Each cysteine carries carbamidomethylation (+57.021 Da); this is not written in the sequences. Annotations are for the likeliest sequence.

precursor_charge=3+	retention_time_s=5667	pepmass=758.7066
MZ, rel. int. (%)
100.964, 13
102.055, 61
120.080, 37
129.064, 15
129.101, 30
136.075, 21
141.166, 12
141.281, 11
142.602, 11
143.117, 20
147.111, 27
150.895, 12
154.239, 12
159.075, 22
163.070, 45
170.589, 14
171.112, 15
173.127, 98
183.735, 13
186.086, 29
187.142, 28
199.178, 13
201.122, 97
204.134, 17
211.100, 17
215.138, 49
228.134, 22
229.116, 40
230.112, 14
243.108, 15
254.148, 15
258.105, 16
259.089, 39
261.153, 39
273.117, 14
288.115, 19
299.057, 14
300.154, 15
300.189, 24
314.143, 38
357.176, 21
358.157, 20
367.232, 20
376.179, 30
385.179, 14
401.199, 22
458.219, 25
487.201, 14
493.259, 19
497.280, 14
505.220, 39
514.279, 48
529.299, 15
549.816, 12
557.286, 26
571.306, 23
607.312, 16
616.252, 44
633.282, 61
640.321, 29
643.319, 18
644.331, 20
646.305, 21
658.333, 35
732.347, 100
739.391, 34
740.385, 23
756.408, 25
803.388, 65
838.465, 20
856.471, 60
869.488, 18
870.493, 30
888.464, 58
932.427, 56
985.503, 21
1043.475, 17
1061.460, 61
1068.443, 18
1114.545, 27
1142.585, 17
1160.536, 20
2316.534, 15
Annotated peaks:
m/z 147.111: y_1 +K
m/z 204.134: y_2 +G
m/z 261.153: y_3 +G
m/z 376.179: y_4 +N(deam)
m/z 505.220: y_5 +E
m/z 633.282: y_6 +Q
m/z 732.347: y_7 +V
m/z 803.388: y_8 +A
m/z 932.427: y_9 +E
m/z 1061.460: y_10 +E
m/z 1160.536: y_11 +V
m/z 201.122: b_2 +TV
m/z 300.189: b_3 +V
m/z 529.299: b_5 +TQ
m/z 658.333: b_6 +E
m/z 856.471: b_8 +VV
m/z 985.503: b_9 +E
m/z 1114.545: b_10 +E
m/z 129.101: y_1-H2O
m/z 487.201: y_5-H2O
m/z 616.252: y_6-NH3
m/z 358.157: y_7-NH3(2+)
m/z 640.321: b_6-H2O
m/z 739.391: b_7-H2O
m/z 740.385: b_7-NH3
m/z 838.465: b_8-H2O
m/z 173.127: a_2
m/z 143.117: internal AV-CO
m/z 171.112: internal AV
m/z 228.134: internal VQ
m/z 229.116: internal EV
m/z 230.112: internal TQ
m/z 258.105: internal QE
m/z 259.089: internal EE
m/z 300.154: internal EAV
m/z 357.176: internal QEV
m/z 458.219: internal VTQE
m/z 102.055: imm. E
Assignment: TVVTQEVVEEVEEAVQEN(deam)GGK
Reliability: 0.99
Elemental formula: C95H156N24O40
Calculated mass: 2273.0911 Da
Precursor error: +3.0 ppm
Intensity explained: 59%
Bonds covered: 17 of 20
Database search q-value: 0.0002
From protein: Nucleolar protein 56 (AXG93_2415s1090, A0A176VUP9)
Position in protein: 561-581

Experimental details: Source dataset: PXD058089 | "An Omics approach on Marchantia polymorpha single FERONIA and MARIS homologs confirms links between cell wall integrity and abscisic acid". Sample species: Marchantia polymorpha. Conditions of this sample: run type: fraction series; material: thallus with rhizoids; pooled conditions: Tak-1, Tak-2, Mpfer-1, Mpmri-1; extract: strong cation exchange fractionation; fraction: SCX fraction 6. Digest: trypsin. The instrument was Q Exactive Plus, and the fragmentation method was HCD.